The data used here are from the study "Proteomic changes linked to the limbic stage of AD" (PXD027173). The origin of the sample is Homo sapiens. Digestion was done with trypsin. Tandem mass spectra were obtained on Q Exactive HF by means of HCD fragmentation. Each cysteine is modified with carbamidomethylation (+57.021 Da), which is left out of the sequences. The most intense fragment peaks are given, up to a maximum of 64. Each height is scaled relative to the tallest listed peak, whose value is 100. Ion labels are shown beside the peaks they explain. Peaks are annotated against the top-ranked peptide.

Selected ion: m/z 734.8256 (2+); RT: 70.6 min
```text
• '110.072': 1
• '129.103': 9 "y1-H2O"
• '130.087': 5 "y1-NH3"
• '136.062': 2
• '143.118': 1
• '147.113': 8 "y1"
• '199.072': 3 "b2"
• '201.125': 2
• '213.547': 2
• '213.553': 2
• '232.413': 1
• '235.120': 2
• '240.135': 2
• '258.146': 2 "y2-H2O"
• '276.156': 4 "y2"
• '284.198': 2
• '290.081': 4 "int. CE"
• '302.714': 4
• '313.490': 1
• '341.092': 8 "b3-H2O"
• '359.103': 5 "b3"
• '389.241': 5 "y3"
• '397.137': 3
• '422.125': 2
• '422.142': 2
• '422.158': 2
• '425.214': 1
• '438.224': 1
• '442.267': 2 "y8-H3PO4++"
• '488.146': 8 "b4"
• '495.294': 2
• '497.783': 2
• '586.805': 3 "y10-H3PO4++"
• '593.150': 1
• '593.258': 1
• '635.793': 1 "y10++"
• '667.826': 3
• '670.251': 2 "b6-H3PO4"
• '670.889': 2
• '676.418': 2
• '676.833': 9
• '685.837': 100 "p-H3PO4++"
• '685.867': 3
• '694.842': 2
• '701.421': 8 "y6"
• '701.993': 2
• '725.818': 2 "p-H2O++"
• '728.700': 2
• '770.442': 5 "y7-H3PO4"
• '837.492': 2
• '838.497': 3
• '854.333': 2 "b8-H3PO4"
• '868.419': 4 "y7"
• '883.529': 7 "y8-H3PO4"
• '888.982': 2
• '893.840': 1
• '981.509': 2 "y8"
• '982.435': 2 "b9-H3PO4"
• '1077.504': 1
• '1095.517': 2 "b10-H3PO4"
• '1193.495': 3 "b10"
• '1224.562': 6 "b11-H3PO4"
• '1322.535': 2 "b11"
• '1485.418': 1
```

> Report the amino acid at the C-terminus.
Lysine, K.

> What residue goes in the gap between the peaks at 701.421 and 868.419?
The two peaks differ by 166.998; this matches serine (S) with phosphorylation, residue mass 166.998.

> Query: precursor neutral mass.
The expression (m/z − 1.00728) × 2 evaluates to 1467.637 Da.

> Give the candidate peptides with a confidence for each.
[Gln->pyro-Glu]-QSCELS[Phospho]PSKLEK, 0.99